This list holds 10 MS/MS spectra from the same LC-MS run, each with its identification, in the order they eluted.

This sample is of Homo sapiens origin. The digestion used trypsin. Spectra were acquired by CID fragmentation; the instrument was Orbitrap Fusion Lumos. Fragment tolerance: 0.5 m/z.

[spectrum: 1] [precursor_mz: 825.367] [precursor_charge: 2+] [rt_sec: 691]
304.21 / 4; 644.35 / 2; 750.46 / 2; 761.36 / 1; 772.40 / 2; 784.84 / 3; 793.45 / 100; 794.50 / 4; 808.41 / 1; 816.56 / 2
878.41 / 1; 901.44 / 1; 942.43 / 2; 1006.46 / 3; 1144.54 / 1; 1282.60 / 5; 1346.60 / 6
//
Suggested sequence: (tmt)-M(ox)ENEEQPQDER (highly likely)
Theoretical neutral mass: 1648.7202 Da; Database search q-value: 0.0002; Order taken from the database: M1-E2, N3-E4, P7-D9, E10-R11
Labelled peaks: 304.21 y2, 644.35 y5, 772.40 y6, 816.56 precursor-18(2+), 878.41 b5, 901.44 y7, 1006.46 b6, 1144.54 y9, 1346.60 b9

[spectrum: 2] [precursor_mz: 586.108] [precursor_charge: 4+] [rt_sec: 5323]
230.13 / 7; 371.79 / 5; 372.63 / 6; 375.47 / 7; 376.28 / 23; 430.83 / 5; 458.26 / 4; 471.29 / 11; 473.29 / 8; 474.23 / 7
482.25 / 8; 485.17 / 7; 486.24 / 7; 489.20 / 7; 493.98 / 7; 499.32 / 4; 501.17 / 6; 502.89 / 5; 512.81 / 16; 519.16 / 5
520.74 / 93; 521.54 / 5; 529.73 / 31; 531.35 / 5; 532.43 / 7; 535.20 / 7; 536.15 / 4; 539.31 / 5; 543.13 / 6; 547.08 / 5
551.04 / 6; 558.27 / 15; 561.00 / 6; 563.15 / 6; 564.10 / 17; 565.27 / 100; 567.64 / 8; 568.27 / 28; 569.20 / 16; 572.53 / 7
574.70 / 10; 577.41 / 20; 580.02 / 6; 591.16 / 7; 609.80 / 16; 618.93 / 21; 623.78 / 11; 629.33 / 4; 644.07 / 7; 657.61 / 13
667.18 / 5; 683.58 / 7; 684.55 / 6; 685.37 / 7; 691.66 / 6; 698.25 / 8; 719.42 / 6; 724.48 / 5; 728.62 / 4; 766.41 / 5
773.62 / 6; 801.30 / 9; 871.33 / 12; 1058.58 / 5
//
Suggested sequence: (tmt)-QDVPK(tmt)PVLTSVM(ox)VPK(tmt) (highly likely)
Theoretical neutral mass: 2340.4059 Da; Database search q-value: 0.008; Order taken from the database: Q1-D2, V3-P6, V7-V11, M12-P14
Labelled peaks: 376.28 y1, 473.29 y2 or b2, 609.80 y9(2+), 623.78 y13(3+), 719.42 y4

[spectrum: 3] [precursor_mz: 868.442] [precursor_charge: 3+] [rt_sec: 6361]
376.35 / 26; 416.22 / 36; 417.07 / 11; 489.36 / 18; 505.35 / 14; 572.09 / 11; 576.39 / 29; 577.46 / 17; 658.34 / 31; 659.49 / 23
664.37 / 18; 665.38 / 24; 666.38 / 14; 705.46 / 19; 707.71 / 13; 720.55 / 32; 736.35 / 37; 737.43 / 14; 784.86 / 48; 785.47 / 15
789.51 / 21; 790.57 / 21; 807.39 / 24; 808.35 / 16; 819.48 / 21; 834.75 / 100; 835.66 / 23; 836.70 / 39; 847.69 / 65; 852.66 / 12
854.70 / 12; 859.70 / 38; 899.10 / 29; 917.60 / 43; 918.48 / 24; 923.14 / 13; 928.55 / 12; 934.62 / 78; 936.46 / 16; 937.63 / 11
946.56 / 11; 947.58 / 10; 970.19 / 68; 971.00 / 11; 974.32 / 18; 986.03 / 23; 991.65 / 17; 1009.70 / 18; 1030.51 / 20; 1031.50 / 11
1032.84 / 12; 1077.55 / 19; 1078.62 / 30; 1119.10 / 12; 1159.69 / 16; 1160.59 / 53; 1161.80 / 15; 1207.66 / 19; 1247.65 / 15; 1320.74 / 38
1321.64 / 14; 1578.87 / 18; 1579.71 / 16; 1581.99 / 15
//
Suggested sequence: (tmt)-ALEEPAEEEVLEVEAAC(cam)EK(tmt) (highly likely)
Theoretical neutral mass: 2602.3090 Da; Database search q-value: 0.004; Order taken from the database: A1-P5, A6-L11
Labelled peaks: 376.35 y1, 505.35 y2, 665.38 y3, 720.55 b11(2+), 736.35 y4, 737.43 y4 13C, 784.86 b12(2+), 789.51 y5-18, 807.39 y5, 834.75 b13(2+), 899.10 b14(2+), 917.60 y14(2+), 934.62 b15(2+), 936.46 y6, 937.63 y6 13C, 970.19 b16(2+)

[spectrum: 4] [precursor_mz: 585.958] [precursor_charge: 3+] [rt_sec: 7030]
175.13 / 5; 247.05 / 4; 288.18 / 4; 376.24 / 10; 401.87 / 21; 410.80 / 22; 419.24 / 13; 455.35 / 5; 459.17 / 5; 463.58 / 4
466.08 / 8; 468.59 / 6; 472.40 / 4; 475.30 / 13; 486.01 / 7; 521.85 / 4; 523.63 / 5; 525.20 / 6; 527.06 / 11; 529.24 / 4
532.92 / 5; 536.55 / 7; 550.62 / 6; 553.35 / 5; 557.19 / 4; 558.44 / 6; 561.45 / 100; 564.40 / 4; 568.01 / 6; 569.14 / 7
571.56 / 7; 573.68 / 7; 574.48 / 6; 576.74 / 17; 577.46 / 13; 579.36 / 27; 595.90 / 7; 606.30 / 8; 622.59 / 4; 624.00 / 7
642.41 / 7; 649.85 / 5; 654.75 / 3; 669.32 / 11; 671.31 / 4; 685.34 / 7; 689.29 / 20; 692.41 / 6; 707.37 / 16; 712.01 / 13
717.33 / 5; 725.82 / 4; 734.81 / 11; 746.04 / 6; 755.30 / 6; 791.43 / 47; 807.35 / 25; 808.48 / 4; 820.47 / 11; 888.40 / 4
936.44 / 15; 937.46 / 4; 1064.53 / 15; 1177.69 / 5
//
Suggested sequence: (tmt)-DGGFTLEDIC(cam)MLR (almost certain)
Theoretical neutral mass: 1754.8534 Da; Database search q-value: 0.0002; Order taken from the database: D1-G3
Labelled peaks: 175.13 y1, 288.18 y2, 401.87 b6-18(2+), 410.80 b6(2+), 419.24 y3, 459.17 b3, 475.30 b7(2+), 525.20 y8(2+), 532.92 b8(2+), 561.45 y4-18, 579.36 y4, 606.30 b4, 689.29 b5-18, 692.41 y5, 707.37 b5, 725.82 b11-18(2+), 734.81 b11(2+), 791.43 b12(2+), 807.35 y6, 808.48 y6 13C, 820.47 b6, 936.44 y7, 937.46 y7 13C, 1064.53 b8, 1177.69 b9

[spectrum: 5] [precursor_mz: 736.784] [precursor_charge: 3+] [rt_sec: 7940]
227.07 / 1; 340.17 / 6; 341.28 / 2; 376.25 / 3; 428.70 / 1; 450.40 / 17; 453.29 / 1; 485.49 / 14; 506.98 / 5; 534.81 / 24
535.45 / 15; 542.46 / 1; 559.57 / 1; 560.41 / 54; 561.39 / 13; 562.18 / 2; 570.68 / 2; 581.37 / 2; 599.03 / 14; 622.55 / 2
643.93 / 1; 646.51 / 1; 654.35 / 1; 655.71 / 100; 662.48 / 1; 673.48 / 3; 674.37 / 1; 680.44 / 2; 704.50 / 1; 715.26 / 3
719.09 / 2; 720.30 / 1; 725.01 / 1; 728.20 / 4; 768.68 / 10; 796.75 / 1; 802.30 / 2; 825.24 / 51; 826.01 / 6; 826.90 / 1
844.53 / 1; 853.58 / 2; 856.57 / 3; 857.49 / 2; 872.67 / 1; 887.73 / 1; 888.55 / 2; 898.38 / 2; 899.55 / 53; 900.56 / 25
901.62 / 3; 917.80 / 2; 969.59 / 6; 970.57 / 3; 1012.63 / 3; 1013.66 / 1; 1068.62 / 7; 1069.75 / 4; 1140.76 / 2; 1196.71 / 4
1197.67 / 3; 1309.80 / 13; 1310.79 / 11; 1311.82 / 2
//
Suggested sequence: (tmt)-LQSNALLVQLPELPSK(tmt) (almost certain)
Theoretical neutral mass: 2207.3295 Da; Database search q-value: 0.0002; Order taken from the database: L1-L6, P11-E12, P14-S15
Labelled peaks: 376.25 y1, 450.40 y6(2+), 485.49 b7(2+), 506.98 y7(2+), 534.81 b8(2+), 560.41 y3, 561.39 y3 13C, 599.03 b9(2+), 655.71 b10(2+), 673.48 y4, 674.37 y4 13C, 768.68 b12(2+), 825.24 b13(2+), 856.57 b6, 857.49 b6 13C, 899.55 y6, 900.56 y6 13C, 969.59 b7, 970.57 b7 13C, 1012.63 y7, 1013.66 y7 13C, 1068.62 b8, 1069.75 b8 13C, 1196.71 b9, 1197.67 b9 13C, 1309.80 b10, 1310.79 b10 13C

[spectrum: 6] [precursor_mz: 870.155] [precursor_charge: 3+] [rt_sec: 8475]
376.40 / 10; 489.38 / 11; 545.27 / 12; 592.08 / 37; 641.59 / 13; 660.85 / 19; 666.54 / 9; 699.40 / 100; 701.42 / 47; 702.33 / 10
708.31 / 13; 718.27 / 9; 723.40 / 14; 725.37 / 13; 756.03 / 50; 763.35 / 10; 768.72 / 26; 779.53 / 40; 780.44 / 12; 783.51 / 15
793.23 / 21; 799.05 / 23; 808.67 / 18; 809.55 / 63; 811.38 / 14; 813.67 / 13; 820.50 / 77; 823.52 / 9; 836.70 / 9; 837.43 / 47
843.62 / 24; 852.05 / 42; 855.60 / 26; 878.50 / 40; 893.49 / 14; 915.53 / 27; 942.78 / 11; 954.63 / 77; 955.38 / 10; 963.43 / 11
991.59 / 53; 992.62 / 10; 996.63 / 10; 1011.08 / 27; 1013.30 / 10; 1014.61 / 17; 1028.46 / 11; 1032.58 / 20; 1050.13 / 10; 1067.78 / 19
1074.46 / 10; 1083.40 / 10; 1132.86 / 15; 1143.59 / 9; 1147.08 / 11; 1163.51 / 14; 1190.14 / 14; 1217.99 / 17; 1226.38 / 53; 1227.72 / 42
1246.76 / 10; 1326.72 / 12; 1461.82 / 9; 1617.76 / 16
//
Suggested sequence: (tmt)-DTVYAVIPAEK(tmt)FDLIWNR (almost certain)
Theoretical neutral mass: 2607.4467 Da; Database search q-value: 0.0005; Order taken from the database: T2-V3, P8-A9, E10-K11, F12-D13, W16-N17
Labelled peaks: 545.27 b3, 701.42 y5, 702.33 y5 13C, 708.31 b4, 725.37 y9(2+), 779.53 b5, 780.44 b5 13C, 809.55 y11(2+), 823.52 b11(2+), 878.50 b6, 915.53 y13(2+), 954.63 b13(2+), 963.43 y7, 991.59 b7, 992.62 b7 13C, 1011.08 b14(2+), 1032.58 y15(2+), 1067.78 b15(2+), 1132.86 y17(2+), 1217.99 b17(2+), 1617.76 y11

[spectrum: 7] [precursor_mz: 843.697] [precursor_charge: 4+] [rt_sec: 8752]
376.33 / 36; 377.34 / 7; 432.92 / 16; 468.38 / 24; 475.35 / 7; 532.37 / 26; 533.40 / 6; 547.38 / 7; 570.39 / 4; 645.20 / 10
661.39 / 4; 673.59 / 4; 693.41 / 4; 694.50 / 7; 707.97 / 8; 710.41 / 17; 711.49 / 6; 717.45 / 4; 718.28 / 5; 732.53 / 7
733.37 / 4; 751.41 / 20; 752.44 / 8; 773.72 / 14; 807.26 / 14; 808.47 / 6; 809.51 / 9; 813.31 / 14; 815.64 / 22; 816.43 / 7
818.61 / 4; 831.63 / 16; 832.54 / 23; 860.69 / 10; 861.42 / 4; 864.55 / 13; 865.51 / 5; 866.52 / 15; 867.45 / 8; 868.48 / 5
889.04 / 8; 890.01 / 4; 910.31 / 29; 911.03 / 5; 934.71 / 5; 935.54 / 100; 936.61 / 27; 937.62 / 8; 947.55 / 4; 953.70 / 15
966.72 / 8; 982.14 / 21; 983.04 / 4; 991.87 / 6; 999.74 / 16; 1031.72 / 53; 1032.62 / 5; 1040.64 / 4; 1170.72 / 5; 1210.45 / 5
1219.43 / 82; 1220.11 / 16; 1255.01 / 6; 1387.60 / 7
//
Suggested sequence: (tmt)-GTVTYIAPPGNYDTSDVVLELEFEGVK(tmt) (highly likely)
Theoretical neutral mass: 3370.7590 Da; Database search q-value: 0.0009; Order taken from the database: G1-Y5, P9-V18, L19-F23
Labelled peaks: 376.33 y1, 377.34 y1 13C, 432.92 b6(2+), 468.38 b7(2+), 475.35 y2, 532.37 y3, 533.40 y3 13C, 570.39 b4-18, 661.39 y4, 751.41 b5, 752.44 b5 13C, 831.63 b14-18(2+), 864.55 b6, 865.51 b6 13C, 935.54 b7, 936.61 b7 13C, 982.14 b17-18(2+), 1031.72 b18-18(2+), 1040.64 b18(2+), 1170.72 y19(2+), 1219.43 y20(2+)

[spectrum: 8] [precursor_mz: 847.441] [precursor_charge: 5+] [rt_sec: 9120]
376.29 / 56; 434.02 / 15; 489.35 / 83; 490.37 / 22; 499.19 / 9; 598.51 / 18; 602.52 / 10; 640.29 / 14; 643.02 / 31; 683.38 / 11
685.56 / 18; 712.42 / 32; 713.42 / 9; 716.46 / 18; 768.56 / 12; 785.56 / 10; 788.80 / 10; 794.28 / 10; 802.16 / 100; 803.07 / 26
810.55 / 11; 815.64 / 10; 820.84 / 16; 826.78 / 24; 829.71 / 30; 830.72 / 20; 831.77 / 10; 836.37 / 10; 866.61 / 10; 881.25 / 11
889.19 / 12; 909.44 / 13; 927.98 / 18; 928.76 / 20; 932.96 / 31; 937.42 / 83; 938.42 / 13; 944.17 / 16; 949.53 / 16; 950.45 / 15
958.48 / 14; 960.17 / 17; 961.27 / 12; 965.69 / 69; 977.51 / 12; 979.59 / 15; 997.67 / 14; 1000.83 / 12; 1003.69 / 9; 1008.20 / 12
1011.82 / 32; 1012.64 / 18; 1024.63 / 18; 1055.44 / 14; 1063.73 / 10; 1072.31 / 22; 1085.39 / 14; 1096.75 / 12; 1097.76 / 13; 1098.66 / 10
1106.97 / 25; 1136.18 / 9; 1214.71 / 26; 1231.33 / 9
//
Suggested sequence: (tmt)-APISNPGMSEAGNFGGNSFM(ox)PANGLTVAQNQVLNLIK(tmt) (highly likely)
Theoretical neutral mass: 4232.1764 Da; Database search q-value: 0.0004; Order taken from the database: A1-N5, P6-A11, G12-F14, G15-F19, P21-L25, T26-V27, A28-Q31
Labelled peaks: 376.29 y1, 489.35 y2, 490.37 y2 13C, 602.52 y3, 643.02 b11(2+), 685.56 y10(2+), 712.42 b5, 713.42 b5 13C, 716.46 y4, 785.56 y12(2+), 802.16 b14(2+), 829.71 y5, 830.72 y5 13C, 928.76 y6, 979.59 b8-18, 1011.82 y17(2+), 1085.39 y18(2+), 1106.97 b20(2+)

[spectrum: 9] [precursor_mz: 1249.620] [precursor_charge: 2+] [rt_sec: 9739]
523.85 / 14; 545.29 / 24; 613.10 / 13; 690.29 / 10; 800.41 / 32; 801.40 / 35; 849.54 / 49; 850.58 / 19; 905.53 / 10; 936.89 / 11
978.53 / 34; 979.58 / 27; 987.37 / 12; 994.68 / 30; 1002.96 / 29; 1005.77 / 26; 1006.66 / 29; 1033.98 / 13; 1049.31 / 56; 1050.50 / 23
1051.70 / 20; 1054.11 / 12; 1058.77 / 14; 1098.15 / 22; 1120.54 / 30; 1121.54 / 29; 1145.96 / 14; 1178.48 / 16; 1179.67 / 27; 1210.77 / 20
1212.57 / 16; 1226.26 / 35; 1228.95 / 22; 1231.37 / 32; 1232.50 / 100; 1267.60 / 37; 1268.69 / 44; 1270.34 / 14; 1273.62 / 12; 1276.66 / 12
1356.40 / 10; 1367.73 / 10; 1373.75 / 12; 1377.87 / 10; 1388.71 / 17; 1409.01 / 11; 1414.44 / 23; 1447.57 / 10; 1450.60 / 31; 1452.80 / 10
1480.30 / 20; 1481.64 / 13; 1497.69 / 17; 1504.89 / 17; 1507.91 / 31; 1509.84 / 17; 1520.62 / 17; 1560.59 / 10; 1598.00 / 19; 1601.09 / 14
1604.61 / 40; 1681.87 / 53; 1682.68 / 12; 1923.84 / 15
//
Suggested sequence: (ac)-MEELSSVGEQVFAAEC(cam)ILSK(tmt) (highly likely)
Theoretical neutral mass: 2497.2283 Da; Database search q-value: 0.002; Order taken from the database: M1-E3, S5-V11, C16-K20
Labelled peaks: 545.29 b4, 800.41 b7-18, 849.54 y5, 850.58 y5 13C, 978.53 y6, 979.58 y6 13C, 1033.98 y17(2+), 1049.31 y7, 1050.50 y7 13C, 1120.54 y8, 1231.37 b11, 1267.60 y9, 1520.62 b14

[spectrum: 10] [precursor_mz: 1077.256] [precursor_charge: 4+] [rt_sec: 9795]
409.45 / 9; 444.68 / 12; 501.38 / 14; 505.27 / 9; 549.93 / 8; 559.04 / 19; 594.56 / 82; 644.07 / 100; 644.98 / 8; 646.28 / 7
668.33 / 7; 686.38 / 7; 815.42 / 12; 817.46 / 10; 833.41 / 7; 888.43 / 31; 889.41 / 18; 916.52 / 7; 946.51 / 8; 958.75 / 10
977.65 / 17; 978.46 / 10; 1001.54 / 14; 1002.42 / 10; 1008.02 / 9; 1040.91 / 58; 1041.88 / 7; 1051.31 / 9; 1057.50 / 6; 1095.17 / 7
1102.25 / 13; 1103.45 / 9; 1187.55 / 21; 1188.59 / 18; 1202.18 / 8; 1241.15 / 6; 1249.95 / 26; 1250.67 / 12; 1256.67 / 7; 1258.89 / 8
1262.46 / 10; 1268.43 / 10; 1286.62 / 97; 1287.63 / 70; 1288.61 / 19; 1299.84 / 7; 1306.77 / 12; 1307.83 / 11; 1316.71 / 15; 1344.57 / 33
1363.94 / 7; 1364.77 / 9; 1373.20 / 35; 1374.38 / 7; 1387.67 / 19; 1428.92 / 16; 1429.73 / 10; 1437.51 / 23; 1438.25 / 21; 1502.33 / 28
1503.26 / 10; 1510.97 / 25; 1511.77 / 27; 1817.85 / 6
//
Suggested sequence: (tmt)-EGTENGAIDAVPVDENLFTGEDLDELEEELNTLDLEE (highly likely)
Theoretical neutral mass: 4304.9910 Da; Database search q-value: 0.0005; Order taken from the database: E1-E4, N5-G6, D9-A10, P12-L17, T19-E29, N31-L33, D34-E37
Labelled peaks: 501.38 b8(2+), 505.27 y4, 594.56 b10(2+) or y10-17(2+), 644.07 b11(2+), 646.28 b4, 815.42 y7-18, 817.46 b6, 833.41 y7, 888.43 b7, 889.41 b7 13C, 946.51 y8, 977.65 b17(2+), 1001.54 b8, 1002.42 b8 13C, 1051.31 b18(2+), 1057.50 y9-18, 1187.55 b10, 1188.59 b10 13C, 1286.62 b11, 1287.63 b11 13C, 1299.84 b23-18(2+)